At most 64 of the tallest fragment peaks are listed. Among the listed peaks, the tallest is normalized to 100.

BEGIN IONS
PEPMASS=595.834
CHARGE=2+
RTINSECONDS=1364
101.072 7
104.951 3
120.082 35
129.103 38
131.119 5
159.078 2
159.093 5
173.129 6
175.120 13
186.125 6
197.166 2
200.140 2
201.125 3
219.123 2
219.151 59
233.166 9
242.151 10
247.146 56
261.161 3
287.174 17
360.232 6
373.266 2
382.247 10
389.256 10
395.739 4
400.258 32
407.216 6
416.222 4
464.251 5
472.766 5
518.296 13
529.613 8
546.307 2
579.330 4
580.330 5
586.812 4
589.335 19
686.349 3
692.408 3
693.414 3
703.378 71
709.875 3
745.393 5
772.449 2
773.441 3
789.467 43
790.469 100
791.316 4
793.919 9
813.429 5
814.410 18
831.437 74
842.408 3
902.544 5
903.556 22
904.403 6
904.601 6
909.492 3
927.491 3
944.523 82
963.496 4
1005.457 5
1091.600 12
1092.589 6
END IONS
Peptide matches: {"VFLQNAETIR": "high, 99%"}
Mods: none; Formula: C53H87N15O16; Calculated mass: 1189.6455 Da; Explained intensity: 57%; Cleavages seen: 8 of 9; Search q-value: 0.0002; Source protein: 3-dehydroquinate synthase II family protein (C3Y92_17725, A0A4P6HQJ3); Position in protein: 273-282; Precursor neutral mass: 1189.653 Da; Residues the ladder does not order: T8-I9
Peak assignments: y1 at 175.120, y3 at 389.256, y4 at 518.296, y5 at 589.335, y6 at 703.378, y7 at 831.437, y7^2+ at 416.222, y8 at 944.523, y8^2+ at 472.766, y9 at 1091.600, b2 at 247.146, b3 at 360.232, y6-NH3 at 686.349, y7-H2O at 813.429, y7-NH3 at 814.410, y7-H2O^2+ at 407.216, y8-NH3 at 927.491, y8-NH3^2+ at 464.251, a2 at 219.151, int. FL-CO at 233.166, int. LQ at 242.151, int. FL at 261.161, imm. Q at 101.072, imm. F at 120.082
Probable co-eluting peptide: TGKLPIGTFVR, charge 2, m/z 594.86; its peaks: b2 at 159.078, b3 at 287.174, b4 at 400.258, y5 at 579.330, y7 at 789.467

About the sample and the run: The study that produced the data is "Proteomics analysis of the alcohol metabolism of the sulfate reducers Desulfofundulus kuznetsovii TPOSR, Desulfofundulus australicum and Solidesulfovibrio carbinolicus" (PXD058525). Conditions of this sample: material: cells; genotype: wild type; treatment: electron donor: ethanol; dose: 20 mM; medium: sulfate basal medium with cobalt and vitamin B12; time: mid-exponential phase. Peptides were produced with trypsin as the protease. How were the spectra acquired? On Orbitrap Exploris 480, using HCD.